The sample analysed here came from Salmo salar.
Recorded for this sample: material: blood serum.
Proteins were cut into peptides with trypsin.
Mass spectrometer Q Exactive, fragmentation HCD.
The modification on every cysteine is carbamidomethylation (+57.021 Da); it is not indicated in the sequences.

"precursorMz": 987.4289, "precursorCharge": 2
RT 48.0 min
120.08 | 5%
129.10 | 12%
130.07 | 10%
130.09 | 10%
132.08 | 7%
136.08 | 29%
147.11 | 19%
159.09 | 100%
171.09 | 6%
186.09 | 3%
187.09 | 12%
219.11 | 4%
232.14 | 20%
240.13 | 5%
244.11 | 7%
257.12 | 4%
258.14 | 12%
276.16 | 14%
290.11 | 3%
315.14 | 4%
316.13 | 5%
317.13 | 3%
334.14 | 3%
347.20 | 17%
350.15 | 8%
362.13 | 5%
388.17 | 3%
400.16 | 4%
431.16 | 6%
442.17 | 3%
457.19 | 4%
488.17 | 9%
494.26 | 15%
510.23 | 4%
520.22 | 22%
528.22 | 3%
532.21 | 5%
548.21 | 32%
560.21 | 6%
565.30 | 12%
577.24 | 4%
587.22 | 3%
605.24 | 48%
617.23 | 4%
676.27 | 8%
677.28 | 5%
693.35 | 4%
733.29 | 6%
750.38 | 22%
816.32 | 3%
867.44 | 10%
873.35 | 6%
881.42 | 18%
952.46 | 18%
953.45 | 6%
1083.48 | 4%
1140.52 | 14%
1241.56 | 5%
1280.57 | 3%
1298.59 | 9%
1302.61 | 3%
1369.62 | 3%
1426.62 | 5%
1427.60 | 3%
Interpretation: [Gln->pyro-Glu]-QSYWGAGTGMAMGQAFAEK
ID confidence: 0.99
Calculated mass: 1972.8448 Da; Precursor mass error: -0.8 ppm; Matched intensity: 76%; Cleavages seen: 15 of 18; Source protein: Vitronectin (LOC106581031, A0A1S3NSE7); Residues: 515-533; Organism: Salmo salar; Residues whose order the peaks leave open: Q1-Y3, F16-A17
What each peak is: 120.08 (F immonium) | 129.10 (y1-H2O) | 130.09 (y1-NH3) | 136.08 (Y immonium) | 147.11 (y1) | 159.09 (W immonium) | 186.09 (int GQ) | 219.11 (int AF) | 244.11 (int WG) | 257.12 (int GQA) | 258.14 (y2-H2O) | 276.16 (y2) | 315.14 (int WGA) | 317.13 (int MGQ) | 334.14 (a3) | 350.15 (int YW) | 362.13 (b3) | 388.17 (int AMGQ) | 494.26 (y4) | 520.22 (a4) | 548.21 (b4) | 565.30 (y5) | 577.24 (a5) | 587.22 (b5-H2O) | 605.24 (b5) | 676.27 (b6) | 693.35 (y6) | 733.29 (b7) | 750.38 (y7) | 816.32 (b8-H2O) | 873.35 (b9-H2O) | 881.42 (y8) | 952.46 (y9) | 1083.48 (y10) | 1140.52 (y11) | 1241.56 (y12) | 1280.57 (y13-H2O) | 1298.59 (y13) | 1369.62 (y14)